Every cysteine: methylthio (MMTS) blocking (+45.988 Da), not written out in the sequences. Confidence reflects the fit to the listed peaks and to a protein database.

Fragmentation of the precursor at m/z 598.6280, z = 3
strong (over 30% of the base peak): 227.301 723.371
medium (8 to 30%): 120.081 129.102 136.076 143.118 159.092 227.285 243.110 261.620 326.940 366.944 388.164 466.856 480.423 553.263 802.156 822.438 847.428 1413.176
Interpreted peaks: 553.263 y5, 723.371 y7, 822.438 y8, 388.164 b3, 129.102 y1-18, 120.081 immonium F, 159.092 immonium W
First choice: NSWLNLDEVAVDSFGK
Posterior probability: 0.90
PTMs: none
Chemical formula: C80H120N20O27
Precursor mass error: -0.6 ppm
Backbone bonds with an ion: 4 of 15
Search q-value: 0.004
Neutral mass: 1792.862 Da

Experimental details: Sample species: Arabidopsis thaliana. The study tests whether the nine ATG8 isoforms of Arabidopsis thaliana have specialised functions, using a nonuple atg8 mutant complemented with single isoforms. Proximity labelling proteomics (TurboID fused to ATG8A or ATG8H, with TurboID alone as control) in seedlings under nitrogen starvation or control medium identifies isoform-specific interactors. Sample details: strain: Col-0; material: seedlings, 7-day-old; extract: streptavidin pull-down of biotinylated proteins, on-bead trypsin digest. Protein digestion was performed with trypsin. Fragmentation by HCD; spectra measured on Orbitrap Exploris 480.